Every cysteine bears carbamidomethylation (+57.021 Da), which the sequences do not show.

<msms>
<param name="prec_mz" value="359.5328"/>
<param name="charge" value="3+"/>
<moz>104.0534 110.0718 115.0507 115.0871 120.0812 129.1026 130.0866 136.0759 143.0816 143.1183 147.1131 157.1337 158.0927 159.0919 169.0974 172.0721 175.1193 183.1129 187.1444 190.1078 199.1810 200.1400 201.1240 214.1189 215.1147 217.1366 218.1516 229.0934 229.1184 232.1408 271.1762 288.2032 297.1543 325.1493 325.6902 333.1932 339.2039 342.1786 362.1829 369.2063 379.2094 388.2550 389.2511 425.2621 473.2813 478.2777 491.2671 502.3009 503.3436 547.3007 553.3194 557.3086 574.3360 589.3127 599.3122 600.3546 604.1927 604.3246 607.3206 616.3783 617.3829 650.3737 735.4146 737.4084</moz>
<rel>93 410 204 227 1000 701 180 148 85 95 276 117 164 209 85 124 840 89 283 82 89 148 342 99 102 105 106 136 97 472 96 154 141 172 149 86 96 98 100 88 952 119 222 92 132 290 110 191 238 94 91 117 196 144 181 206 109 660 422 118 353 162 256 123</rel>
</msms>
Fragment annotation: 175.1193 y1+, 232.1408 y2+, 379.2094 y3+, 190.1078 y3++, 478.2777 y4+, 607.3206 y5+, 735.4146 y6+, 115.0507 b2+, 229.0934 b3+, 342.1786 b4+, 599.3122 b6+, 158.0927 y1-NH3+, 215.1147 y2-NH3+, 362.1829 y3-NH3+, 589.3127 y5-H2O+, 325.1493 b4-NH3+, 172.0721 int GN, 201.1240 int EV-CO, 229.1184 int EV, 120.0812 imm. F
Proposed sequence: GGNLKEVFGR, probability 99%
Mods: none
Elemental formula: C47H77N15O14
Mass error: -0.8 ppm
Bond coverage: 8 of 9
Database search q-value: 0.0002
Neutral mass: 1075.577 Da
Order taken from the database: none

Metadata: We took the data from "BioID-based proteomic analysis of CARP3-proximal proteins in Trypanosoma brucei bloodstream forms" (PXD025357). Taxon: Trypanosoma brucei. Sample conditions: material: cells; time: bloodstream form. Digest: trypsin. Acquisition instrument: Q Exactive. These are deconvoluted peaks, so an ion of higher charge, the precursor included, can appear at its 1+ m/z.